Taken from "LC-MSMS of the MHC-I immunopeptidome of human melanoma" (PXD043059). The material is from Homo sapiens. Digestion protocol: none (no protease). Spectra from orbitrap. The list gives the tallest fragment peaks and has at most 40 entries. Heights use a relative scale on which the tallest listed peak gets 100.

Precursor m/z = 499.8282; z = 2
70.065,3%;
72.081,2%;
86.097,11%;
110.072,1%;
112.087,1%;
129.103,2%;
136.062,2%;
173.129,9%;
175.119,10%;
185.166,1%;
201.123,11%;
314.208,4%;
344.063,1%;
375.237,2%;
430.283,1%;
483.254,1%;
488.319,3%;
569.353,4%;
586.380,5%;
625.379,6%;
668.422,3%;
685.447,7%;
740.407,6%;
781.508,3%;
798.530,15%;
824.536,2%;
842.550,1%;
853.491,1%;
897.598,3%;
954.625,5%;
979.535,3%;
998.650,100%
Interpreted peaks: 175.12: y1; 430.28: y3; 586.38: y5; 685.45: y6; 798.53: y7; 897.60: y8; 201.12: b2; 314.21: b3; 824.54: b8; 569.35: y5-NH3; 781.51: y7-NH3; 173.13: a2; 998.65: precursor; 72.08: imm. V; 86.10: imm. L/I; 112.09: imm. R-NH3
Top hit: TVIVGVVRR [99%]
Calculated monoisotopic mass: 997.6396 Da
Precursor mass error: +2.2 ppm
Intensity explained: 82%
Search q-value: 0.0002
Protein's organism: Homo sapiens
Measured neutral mass: 997.642 Da
Residues the ladder does not order: G5-V6, V7-R8